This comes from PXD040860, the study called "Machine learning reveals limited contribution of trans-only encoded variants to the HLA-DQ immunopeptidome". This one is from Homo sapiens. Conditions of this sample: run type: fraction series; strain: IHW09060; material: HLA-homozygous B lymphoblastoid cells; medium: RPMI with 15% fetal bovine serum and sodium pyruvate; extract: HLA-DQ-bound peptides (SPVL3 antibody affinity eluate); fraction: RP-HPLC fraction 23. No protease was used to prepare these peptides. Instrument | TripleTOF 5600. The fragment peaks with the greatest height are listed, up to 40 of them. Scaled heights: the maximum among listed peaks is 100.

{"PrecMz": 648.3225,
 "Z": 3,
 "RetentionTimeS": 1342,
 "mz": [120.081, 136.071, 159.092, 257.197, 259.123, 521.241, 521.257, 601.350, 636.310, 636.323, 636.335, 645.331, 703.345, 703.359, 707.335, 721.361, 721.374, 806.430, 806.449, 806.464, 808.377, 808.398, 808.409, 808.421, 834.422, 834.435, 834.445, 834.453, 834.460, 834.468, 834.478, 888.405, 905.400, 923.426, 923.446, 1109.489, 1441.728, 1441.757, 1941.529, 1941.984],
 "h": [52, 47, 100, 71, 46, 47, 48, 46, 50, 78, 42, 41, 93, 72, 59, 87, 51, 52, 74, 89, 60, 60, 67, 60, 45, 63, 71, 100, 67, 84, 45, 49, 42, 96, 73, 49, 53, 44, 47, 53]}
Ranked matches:
  RSYNISIWDTAGREQF | 90%
Modified residues: none; Intensity explained: 40%; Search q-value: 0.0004; From protein: Ras-related protein Rab-20 (RAB20, Q9NX57); Protein's organism: Homo sapiens; Measured neutral mass: 1941.946 Da
Peaks accounted for:
m/z 120.081: Imm-F
m/z 159.092: Imm-W
m/z 521.241: b4
m/z 636.310: y5
m/z 645.331: b11-18^2
m/z 703.345: y12-17^2
m/z 703.359: b6-18
m/z 707.335: y6
m/z 721.361: b6
m/z 806.449: a7
m/z 808.398: y7
m/z 834.445: b7
m/z 905.400: y8-18
m/z 923.426: y8
m/z 1109.489: y9